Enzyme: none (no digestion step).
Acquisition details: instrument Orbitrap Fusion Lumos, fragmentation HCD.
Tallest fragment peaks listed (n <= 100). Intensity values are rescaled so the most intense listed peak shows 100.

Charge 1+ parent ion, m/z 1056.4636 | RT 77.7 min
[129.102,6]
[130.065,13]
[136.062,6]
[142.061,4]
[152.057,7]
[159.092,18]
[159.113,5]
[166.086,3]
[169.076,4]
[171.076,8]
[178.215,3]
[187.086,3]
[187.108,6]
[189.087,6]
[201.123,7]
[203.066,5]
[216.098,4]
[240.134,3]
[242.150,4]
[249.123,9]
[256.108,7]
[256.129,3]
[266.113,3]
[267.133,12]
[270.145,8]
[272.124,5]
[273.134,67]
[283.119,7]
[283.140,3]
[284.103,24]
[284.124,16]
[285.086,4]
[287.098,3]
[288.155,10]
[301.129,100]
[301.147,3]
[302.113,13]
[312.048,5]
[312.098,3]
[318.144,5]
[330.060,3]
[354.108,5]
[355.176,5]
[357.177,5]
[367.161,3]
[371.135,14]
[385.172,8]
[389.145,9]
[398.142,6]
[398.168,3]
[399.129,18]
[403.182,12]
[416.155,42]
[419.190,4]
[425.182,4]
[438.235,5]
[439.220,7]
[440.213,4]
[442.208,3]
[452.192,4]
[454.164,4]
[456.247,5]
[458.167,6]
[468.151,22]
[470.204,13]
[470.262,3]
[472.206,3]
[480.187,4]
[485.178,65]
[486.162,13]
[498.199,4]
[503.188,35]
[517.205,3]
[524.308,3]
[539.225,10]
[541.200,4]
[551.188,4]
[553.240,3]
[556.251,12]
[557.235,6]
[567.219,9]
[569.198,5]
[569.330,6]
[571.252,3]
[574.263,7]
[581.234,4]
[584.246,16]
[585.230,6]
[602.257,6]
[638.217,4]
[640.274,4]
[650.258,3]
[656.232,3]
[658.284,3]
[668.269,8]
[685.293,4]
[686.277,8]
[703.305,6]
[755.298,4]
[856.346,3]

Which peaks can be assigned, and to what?
159.092: immonium W | 159.113: int SV-28 | 166.086: y1 | 171.076: int TS-18 | 187.108: int SV | 189.087: int TS | 201.123: int VT | 203.066: int DS | 249.123: y2-18 | 267.133: y2 | 270.145: int SVT-18 | 273.134: a2 | 288.155: int SVT | 301.129: b2 | 302.113: int WD | 371.135: int WDS-18 | 389.145: int WDS | 403.182: int DSVT | 416.155: b3 | 485.178: b4-18 | 486.162: b4-17 | 503.188: b4 | 574.263: a5 | 584.246: b5-18 | 585.230: b5-17 | 602.257: b5 | 685.293: b6-18 | 686.277: b6-17 | 703.305: b6

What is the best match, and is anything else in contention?
  NWDSVTSTF (prob. 99%)

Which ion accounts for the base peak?
m/z 301.129 = b2; the first 2 residues (NW), charge 1+.

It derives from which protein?
Apolipoprotein A-I (APOA1, P02647), residues 73 to 81.

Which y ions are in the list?
y1 and y2.

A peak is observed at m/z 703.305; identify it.
That's b6 at m/z 703.305, in other words the first 6 residues (NWDSVT), charge 1+.